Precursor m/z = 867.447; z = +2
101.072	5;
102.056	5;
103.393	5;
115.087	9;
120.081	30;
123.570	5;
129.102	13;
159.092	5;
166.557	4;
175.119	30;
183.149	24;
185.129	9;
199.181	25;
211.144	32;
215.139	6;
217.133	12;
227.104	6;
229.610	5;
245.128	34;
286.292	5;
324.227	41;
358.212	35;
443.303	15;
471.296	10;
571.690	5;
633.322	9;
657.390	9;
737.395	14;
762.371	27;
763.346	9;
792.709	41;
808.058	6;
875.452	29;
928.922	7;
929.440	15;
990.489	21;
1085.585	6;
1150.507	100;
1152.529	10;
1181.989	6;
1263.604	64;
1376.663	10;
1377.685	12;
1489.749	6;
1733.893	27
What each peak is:
102.056,imm. E
120.081,imm. F
175.119,y1
183.149,int. PL-CO
211.144,int. PL
217.133,a2
245.128,b2
324.227,int. PLL
358.212,b3
443.303,a4
471.296,b4
633.322,y7
762.371,y8
875.452,y9
990.489,y10
1150.507,y11
1263.604,y12
1376.663,y13
1489.749,y14
1733.893,precursor
What it could be:
- FPLLLC[+57.0215]DIEGGGSTVR (confidence 99%)
Modifications: carbamidomethylation on C6
Molecular formula: C76H124N20O24S
Calculated mass: 1732.8818 Da
Bonds covered: 9 of 15
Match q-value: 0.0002
From protein: Flagellum-adhesion glycoprotein, putative (Tb08.10J17.120, Q581C6)
Protein positions: 76-91
Organism: Trypanosoma brucei

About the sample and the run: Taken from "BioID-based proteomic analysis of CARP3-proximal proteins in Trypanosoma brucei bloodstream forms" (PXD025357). This one is from Trypanosoma brucei. Sample conditions: material: cells; time: bloodstream form. For digestion, trypsin was used. Spectrometer: Q Exactive. Processing: isotope clusters collapsed and converted to charge 1; other peaks left as measured.